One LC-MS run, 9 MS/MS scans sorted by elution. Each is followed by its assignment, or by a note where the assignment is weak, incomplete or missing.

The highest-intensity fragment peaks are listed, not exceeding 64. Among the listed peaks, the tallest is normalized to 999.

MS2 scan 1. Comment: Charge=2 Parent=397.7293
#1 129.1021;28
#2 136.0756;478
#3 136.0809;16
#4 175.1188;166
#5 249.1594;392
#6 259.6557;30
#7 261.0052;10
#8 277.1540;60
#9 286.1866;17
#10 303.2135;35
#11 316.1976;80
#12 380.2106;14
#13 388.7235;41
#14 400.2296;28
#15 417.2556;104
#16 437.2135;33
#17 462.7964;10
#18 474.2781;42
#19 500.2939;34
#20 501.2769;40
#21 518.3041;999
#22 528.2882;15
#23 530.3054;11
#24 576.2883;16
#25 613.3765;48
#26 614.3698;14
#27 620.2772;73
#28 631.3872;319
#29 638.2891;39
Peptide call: no peptide assigned

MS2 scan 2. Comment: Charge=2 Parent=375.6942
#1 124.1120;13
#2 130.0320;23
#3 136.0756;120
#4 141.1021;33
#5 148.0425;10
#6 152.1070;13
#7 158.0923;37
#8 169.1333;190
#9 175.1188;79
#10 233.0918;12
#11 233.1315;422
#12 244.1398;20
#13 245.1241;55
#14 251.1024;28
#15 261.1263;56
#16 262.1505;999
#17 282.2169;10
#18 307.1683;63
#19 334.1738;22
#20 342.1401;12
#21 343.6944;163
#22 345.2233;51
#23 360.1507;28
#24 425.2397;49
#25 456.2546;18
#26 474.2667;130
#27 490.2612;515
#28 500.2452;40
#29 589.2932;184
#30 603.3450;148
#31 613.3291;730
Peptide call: unknown

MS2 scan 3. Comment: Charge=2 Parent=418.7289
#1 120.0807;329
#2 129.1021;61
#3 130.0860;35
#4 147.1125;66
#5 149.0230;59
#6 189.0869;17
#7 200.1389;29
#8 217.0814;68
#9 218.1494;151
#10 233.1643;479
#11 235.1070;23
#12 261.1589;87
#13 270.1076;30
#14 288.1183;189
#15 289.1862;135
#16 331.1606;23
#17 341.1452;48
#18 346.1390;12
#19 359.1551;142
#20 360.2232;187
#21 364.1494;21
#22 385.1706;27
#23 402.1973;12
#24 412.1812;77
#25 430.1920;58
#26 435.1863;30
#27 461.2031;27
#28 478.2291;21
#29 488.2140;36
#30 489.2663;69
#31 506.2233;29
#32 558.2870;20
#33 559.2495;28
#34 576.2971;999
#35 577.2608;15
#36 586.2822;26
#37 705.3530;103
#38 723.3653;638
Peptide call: IFSEAAAK
Reliability: 99%
Chemical formula: C38H61N9O12
Share of listed intensity explained: 89%
Protein match: Elongation factor 1-gamma (SS50377_14411, V6LQ48)
Fragment ions: y1 at 147.1125, y2 at 218.1494, y3 at 289.1862, y4 at 360.2232, y5 at 489.2663, y6 at 576.2971, y7 at 723.3653, b2 at 261.1589, y1-H2O at 129.1021, y1-NH3 at 130.0860, y2-H2O at 200.1389, y6-H2O at 558.2870, y7-H2O at 705.3530, a2 at 233.1643, internal SE-CO at 189.0869, internal SE at 217.0814, internal FS at 235.1070, internal SEA-H2O at 270.1076, internal SEA at 288.1183, internal FSE-H2O at 346.1390, internal SEAA at 359.1551, internal FSE at 364.1494, internal FSEA at 435.1863, immonium F at 120.0807

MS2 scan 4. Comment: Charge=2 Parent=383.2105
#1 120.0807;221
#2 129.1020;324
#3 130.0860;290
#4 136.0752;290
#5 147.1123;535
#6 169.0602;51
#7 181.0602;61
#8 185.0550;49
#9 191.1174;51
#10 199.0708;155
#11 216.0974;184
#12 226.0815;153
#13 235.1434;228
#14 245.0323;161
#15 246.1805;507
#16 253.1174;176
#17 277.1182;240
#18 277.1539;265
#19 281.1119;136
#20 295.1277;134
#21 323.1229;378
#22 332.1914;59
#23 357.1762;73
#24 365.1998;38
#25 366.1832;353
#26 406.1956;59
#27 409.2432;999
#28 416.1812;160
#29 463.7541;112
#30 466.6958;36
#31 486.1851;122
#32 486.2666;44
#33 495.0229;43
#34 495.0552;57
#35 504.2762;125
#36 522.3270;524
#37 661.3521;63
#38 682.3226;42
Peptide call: no confident match

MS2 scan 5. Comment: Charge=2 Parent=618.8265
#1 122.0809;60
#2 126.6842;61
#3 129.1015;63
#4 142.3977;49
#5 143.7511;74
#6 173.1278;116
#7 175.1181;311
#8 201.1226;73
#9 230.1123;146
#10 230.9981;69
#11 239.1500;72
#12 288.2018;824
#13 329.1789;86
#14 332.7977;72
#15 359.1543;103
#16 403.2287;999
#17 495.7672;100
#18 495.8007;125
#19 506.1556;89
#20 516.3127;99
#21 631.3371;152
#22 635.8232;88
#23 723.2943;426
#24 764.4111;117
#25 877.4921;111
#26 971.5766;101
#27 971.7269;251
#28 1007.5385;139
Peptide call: no peptide assigned

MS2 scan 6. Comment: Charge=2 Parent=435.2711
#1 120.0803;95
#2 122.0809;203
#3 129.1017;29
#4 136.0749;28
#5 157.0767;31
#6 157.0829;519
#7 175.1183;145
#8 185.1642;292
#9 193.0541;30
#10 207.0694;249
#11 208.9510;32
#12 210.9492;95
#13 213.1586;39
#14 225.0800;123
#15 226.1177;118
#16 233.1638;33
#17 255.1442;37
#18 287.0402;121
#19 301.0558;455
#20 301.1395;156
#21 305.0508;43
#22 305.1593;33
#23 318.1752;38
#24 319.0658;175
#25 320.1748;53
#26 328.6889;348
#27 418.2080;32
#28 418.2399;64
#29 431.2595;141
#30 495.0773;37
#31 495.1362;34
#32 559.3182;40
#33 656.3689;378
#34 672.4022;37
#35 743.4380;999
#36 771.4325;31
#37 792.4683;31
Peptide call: unknown

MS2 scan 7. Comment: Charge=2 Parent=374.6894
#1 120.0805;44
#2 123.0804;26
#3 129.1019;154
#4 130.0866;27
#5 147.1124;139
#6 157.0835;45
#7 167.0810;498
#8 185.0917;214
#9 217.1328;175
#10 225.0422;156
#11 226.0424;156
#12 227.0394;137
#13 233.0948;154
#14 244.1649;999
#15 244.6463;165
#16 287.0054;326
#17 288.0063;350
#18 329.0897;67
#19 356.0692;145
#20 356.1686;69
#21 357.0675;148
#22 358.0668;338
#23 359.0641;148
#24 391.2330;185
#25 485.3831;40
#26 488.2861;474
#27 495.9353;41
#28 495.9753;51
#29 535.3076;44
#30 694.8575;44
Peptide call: unidentified

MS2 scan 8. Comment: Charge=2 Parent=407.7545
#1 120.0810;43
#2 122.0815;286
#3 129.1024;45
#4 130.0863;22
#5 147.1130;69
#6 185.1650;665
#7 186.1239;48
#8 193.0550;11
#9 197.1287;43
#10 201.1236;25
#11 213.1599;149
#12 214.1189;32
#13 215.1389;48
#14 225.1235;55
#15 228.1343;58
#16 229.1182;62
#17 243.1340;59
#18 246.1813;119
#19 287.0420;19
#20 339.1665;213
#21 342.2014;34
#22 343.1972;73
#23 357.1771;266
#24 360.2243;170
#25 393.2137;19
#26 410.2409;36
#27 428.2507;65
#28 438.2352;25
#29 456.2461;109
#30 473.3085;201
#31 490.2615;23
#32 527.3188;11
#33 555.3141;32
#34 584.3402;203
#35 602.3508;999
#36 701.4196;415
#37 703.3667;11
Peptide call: LVELNVK
Reliability: 99%
Chemical formula: C37H67N9O11
Share of listed intensity explained: 87%
Protein match: Uncharacterized protein (SS50377_12046, V6LTE7)
Fragment ions: y1 at 147.1130, y2 at 246.1813, y3 at 360.2243, y4 at 473.3085, y5 at 602.3508, y6 at 701.4196, b2 at 213.1599, b3 at 342.2014, y1-H2O at 129.1024, y1-NH3 at 130.0863, y3-NH3 at 343.1972, y5-H2O at 584.3402, a2 at 185.1650, internal NV-CO at 186.1239, internal VE-CO at 201.1236, internal NV at 214.1189, internal EL-CO at 215.1389, internal EL-H2O at 225.1235, internal LN at 228.1343, internal VE at 229.1182, internal EL at 243.1340, internal ELN-H2O at 339.1665, internal ELN at 357.1771, internal VELN at 456.2461

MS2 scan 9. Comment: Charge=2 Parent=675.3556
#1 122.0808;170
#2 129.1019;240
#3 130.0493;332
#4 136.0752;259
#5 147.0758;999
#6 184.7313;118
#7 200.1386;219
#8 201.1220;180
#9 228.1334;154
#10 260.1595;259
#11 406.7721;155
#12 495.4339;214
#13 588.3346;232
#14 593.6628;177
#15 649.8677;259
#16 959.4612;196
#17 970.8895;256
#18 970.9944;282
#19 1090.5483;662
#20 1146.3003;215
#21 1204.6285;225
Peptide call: AKALNIDYSNLQ
Reliability: 70%
Fragment ions: y1 at 147.0758, y2 at 260.1595, b2 at 200.1386, b10 at 1090.5483, y1-NH3 at 130.0493, internal LN at 228.1334, immonium Y at 136.0752

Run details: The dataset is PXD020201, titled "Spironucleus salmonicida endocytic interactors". The specimen is from Spironucleus salmonicida. The study looks at the endocytic system of Giardia lamblia and related metamonads, including clathrin heavy chain (CHC) and light chain across lineages. For Spironucleus salmonicida, HA-tagged CHC interactors were identified by native (non-cross-linked) co-immunoprecipitation, with co-IPs from non-transgenic wild-type parasites as controls. Recorded for this sample: extract: native anti-HA co-immunoprecipitation eluate. The proteins underwent trypsin digestion. Data acquired on Orbitrap Fusion Lumos.